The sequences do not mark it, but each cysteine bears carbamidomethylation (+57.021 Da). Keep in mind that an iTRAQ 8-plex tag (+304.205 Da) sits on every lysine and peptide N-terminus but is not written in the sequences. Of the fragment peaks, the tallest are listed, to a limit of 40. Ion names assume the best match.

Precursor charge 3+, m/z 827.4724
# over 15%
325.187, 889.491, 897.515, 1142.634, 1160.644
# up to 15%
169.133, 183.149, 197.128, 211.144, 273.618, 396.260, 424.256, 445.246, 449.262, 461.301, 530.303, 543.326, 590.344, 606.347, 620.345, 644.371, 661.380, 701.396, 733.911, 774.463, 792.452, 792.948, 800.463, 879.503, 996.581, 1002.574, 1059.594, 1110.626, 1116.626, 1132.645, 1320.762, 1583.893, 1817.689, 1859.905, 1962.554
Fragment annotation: y5+ (543.326); y6+ +T (644.371); y7+ +G (701.396); y8+ +V (800.463); y9+ +P (897.515); y9++ (449.262); y10+ +V (996.581); y11+ +N (1110.626); y13+ +PI (1320.762); b2+ +GV (461.301); b3+ +E (590.344); b4+ +A (661.380); b5+ +I (774.463); b6+ +D (889.491); b7+ +L (1002.574); b8+ +G (1059.594); b9+ +T (1160.644); b13+ (1583.893); y9-H2O+ (879.503); b9-H2O+ (1142.634); a9+ (1132.645); internal VP-CO (169.133); internal PI-CO (183.149); internal VP (197.128); internal PI (211.144); internal PIN (325.187); internal PINV (424.256)
Assignment: GVEAIDLGTPINVPVGTPTLGR 99%
Calculated monoisotopic mass: 2479.3953 Da
Matched intensity: 87%
Bond coverage: 15 of 21
Observed mass: 2479.395 Da
Order taken from the database: G1-V2, P10-I11, P18-R22

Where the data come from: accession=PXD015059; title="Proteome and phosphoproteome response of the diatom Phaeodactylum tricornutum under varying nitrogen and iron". Sample from Phaeodactylum tricornutum. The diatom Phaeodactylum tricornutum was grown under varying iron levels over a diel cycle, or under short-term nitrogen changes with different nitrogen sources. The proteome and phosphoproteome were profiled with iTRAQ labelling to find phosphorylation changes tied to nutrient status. Sample conditions: material: cells; fraction: fraction 2. The spectra were recorded on LTQ Orbitrap Velos.